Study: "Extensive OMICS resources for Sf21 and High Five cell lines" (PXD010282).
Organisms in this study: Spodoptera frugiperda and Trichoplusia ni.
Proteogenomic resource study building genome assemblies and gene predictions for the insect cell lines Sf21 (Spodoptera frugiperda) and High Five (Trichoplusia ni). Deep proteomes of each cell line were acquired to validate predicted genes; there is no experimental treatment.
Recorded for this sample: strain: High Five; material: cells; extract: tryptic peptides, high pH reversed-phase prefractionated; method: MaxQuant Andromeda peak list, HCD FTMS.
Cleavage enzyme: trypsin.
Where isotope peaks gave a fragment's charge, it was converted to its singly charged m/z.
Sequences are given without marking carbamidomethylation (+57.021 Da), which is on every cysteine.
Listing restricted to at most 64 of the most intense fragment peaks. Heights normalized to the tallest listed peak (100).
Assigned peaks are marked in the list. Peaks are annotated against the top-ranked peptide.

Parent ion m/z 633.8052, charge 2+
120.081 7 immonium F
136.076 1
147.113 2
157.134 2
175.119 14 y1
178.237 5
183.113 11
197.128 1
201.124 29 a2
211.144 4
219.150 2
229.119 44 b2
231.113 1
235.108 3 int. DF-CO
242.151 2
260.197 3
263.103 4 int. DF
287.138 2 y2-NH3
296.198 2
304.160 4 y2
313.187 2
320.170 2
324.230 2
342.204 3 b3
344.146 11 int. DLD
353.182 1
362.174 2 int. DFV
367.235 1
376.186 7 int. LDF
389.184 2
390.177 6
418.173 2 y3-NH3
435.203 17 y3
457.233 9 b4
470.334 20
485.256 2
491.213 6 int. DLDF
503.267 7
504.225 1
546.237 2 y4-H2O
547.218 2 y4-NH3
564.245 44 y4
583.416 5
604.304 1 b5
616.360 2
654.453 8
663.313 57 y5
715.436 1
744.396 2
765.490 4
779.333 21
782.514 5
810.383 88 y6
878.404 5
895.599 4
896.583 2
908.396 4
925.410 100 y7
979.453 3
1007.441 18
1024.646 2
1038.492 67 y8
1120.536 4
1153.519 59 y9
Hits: {"LDLDFVEMER": "very strong"}
Calculated monoisotopic mass: 1265.5962 Da; Precursor error: -0.3 ppm; Share of listed intensity explained: 77%; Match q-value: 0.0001; Observed mass: 1265.596 Da; Order not shown by the fragments: none